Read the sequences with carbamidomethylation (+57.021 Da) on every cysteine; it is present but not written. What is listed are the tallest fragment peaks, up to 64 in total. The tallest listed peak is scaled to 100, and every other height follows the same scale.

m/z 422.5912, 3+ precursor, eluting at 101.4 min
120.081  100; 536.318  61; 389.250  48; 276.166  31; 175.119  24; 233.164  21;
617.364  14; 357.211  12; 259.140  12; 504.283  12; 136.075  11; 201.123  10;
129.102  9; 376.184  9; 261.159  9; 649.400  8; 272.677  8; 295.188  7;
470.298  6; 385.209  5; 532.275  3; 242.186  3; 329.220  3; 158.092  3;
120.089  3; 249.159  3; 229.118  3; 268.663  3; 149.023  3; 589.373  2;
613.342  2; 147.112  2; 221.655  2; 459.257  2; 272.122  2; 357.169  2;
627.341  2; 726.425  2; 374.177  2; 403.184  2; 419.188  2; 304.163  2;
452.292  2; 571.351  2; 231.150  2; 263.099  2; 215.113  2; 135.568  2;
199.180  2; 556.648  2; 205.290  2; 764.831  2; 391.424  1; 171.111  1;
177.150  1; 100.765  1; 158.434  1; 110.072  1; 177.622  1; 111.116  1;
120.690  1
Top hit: LKDIFLFITR (confident)
Mods: none
Share of listed intensity explained: 79%
From protein: Sister chromatid cohesion protein PDS5 homolog A (Pds5a, Q6A026)
Location: 112-121
Protein's organism: Mus musculus
Measured neutral mass: 1264.752 Da
Fragment matches: 120.08 (Imm-F) | 158.09 (y(1)-NH3) | 175.12 (y(1)) | 201.12 (int. DI-CO) | 229.12 (int. DI) | 233.16 (int. IF-CO) | 242.19 (b(2)) | 259.14 (y(2)-NH3) | 261.16 (int. IF) | 268.66 (y(4)²⁺) | 276.17 (y(2)) | 329.22 (a(3)) | 357.21 (b(3)) | 376.18 (int. DIF) | 389.25 (y(3)) | 470.30 (b(4)) | 504.28 (y(8)-NH3²⁺) | 536.32 (y(4)) | 589.37 (a(5)) | 617.36 (b(5)) | 649.40 (y(5))

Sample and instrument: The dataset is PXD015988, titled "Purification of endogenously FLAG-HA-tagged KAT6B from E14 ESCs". The material is from Mus musculus. Digestion: trypsin. The mass spectrometer used was Orbitrap Fusion Lumos, with HCD as the fragmentation method.